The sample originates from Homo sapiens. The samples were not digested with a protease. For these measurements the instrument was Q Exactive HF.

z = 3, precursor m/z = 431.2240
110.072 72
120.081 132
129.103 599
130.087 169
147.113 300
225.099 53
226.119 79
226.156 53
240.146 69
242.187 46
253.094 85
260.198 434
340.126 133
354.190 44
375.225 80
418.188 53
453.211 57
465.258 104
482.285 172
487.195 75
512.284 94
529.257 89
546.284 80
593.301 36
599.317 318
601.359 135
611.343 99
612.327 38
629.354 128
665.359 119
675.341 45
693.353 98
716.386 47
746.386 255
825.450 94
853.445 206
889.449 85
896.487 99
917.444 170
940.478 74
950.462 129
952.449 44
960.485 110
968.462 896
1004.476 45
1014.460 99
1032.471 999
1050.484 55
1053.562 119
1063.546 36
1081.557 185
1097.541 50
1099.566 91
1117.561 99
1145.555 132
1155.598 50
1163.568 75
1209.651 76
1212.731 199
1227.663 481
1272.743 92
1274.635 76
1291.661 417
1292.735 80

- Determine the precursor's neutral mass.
  1290.650 Da, i.e. (m/z − 1.00728) × 3.

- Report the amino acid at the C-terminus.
  Lysine [K].

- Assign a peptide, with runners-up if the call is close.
  1) RM[+15.9949]NKFSHDLK 99%

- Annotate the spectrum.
  110.072 (imm(H)); 120.081 (imm(F)); 129.103 (y1-H2O); 130.087 (y1-NH3); 147.113 (y1); 240.146 (b2-CH4SO); 242.187 (y2-H2O); 260.198 (y2); 340.126 (int. SHD); 354.190 (b3-CH4SO); 375.225 (y3); 418.188 (b3); 453.211 (int. SHDL); 482.285 (b4-CH4SO); 487.195 (int. FSHD); 512.284 (y4); 529.257 (b4-NH3); 546.284 (b4); 599.317 (y5); 629.354 (b5-CH4SO); 665.359 (a5); 675.341 (b5-H2O); 693.353 (b5); 716.386 (b6-CH4SO); 746.386 (y6); 853.445 (b7-CH4SO); 889.449 (a7); 917.444 (b7); 1004.476 (a8); 1014.460 (b8-H2O); 1032.471 (b8); 1081.557 (b9-CH4SO); 1117.561 (a9); 1145.555 (b9); 1291.661 (p)

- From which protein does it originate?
  DNA replication licensing factor MCM2 (MCM2, P49736), residues 887 to 896.

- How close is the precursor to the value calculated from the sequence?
  Since the calculated m/z is 431.2240, the error works out to -0.1 ppm.

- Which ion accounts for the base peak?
  At m/z 1032.471: b8, corresponding to the first 8 residues (RMNKFSHD), charge 1+.